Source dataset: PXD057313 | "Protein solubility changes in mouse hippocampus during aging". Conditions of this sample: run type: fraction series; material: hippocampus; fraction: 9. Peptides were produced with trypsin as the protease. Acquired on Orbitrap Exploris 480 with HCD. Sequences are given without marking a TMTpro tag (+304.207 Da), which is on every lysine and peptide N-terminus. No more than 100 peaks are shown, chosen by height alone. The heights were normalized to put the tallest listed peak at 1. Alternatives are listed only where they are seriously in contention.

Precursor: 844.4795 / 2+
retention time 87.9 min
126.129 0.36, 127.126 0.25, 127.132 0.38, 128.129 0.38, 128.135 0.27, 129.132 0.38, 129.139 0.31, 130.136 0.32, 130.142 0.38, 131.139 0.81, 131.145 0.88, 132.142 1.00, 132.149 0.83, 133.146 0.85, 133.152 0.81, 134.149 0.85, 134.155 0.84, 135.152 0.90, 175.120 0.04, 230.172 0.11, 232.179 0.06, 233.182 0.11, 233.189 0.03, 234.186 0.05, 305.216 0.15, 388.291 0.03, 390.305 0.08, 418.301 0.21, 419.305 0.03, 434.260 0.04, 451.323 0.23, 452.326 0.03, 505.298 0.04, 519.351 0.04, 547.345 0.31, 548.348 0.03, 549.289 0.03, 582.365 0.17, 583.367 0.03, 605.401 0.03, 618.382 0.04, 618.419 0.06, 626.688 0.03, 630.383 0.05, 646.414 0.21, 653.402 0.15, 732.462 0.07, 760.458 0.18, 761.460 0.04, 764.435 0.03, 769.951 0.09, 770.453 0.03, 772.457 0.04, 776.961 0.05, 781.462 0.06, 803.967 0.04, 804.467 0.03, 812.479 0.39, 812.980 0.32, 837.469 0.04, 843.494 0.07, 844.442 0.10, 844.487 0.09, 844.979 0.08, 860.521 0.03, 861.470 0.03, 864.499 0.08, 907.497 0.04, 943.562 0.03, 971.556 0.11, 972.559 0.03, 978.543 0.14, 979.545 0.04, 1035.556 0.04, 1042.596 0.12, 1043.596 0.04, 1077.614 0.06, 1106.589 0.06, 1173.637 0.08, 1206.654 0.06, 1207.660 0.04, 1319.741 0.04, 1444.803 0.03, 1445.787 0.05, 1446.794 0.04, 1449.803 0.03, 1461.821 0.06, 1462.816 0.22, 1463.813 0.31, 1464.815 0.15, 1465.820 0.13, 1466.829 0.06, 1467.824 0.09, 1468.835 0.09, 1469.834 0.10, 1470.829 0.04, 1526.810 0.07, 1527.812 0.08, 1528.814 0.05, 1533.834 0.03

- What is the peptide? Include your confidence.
  1. LEVNM[Oxidation]QAMK | 0.99

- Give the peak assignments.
  tag reporter = 126.129, tag reporter = 127.126, tag reporter = 127.132, tag reporter = 128.129, tag reporter = 128.135, tag reporter = 129.132, tag reporter = 129.139, tag reporter = 130.136, tag reporter = 130.142, tag reporter = 131.139, tag reporter = 131.145, tag reporter = 132.142, tag reporter = 132.149, tag reporter = 133.146, tag reporter = 133.152, tag reporter = 134.149, tag reporter = 134.155, tag reporter = 135.152, tag ion = 305.216, a1 = 390.305, b1 = 418.301, b1 M+1 = 419.305, y1 = 451.323, y1 M+1 = 452.326, a2 = 519.351, b2 = 547.345, b2 M+1 = 548.348, y2 = 582.365, y2 M+1 = 583.367, a3 = 618.419, b3 = 646.414, y3 = 653.402, a4 = 732.462, b4 = 760.458, b4 M+1 = 761.460, y4-NH3 = 764.435, y4 = 781.462, precursor-CH4SO^2 = 812.479, precursor-CH4SO^2 M+1 = 812.980, b5-CH4SO = 843.494, y5-CH4SO = 864.499, b5 = 907.497, b6-CH4SO = 971.556, b6-CH4SO M+1 = 972.559, y6-CH4SO = 978.543, y6-CH4SO M+1 = 979.545, b6 = 1035.556, b7-CH4SO = 1042.596, b7-CH4SO M+1 = 1043.596, y7-CH4SO = 1077.614, b7 = 1106.589, b8-CH4SO = 1173.637, y8-CH4SO = 1206.654, y8-CH4SO M+1 = 1207.660